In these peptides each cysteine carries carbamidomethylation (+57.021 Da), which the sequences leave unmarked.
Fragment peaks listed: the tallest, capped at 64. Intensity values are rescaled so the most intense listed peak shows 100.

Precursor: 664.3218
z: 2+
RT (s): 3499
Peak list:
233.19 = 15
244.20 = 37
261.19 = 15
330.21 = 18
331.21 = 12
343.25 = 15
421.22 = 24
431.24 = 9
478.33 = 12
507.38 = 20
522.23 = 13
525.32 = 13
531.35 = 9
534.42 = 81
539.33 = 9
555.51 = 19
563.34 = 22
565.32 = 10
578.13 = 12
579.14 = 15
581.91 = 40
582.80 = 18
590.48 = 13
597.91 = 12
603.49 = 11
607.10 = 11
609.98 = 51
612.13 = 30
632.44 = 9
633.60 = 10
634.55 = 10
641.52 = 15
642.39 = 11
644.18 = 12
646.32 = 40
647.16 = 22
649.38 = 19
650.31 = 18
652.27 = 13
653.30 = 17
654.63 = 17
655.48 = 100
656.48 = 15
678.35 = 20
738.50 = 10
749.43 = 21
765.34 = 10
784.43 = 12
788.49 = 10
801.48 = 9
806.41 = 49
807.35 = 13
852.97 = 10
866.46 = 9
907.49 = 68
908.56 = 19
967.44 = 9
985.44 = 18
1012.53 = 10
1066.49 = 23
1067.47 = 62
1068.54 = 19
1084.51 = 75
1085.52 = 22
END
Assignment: FLCTGADGYVPK
Confidence: 0.99
Other possibilities: none
Modifications: only the fixed ones
Elemental formula: C60H90N14O18S
Theoretical neutral mass: 1326.6278 Da
Share of listed intensity explained: 58%
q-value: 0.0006
From protein: FRAS1-related extracellular matrix protein 2 (FREM2, Q5SZK8)
Location: 2918-2929
Taxon: Homo sapiens
Observed mass: 1326.629 Da
Peptide ends: one end was not made by the enzyme
Marked peaks: 244.20 y2 | 343.25 y3 | 563.34 y5 | 678.35 y6 | 749.43 y7 | 806.41 y8 | 907.49 y9 | 1067.47 y10 | 534.42 y10^2 | 261.19 b2 | 421.22 b3 | 522.23 b4 | 579.14 b5 | 765.34 b7 | 985.44 b9 | 1084.51 b10 | 581.91 y11-H2O^2 | 967.44 b9-H2O | 1066.49 b10-H2O | 233.19 a2 | 655.48 prec-H2O^2 | 807.35 y8 13C | 908.56 y9 13C | 1068.54 y10 13C | 1085.52 b10 13C

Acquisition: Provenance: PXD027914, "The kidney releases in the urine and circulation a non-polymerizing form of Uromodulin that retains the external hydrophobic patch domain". The sample was taken from Homo sapiens. Digest: trypsin. MS/MS fragmentation: CID. Expect fragment mass errors of up to 0.5 m/z.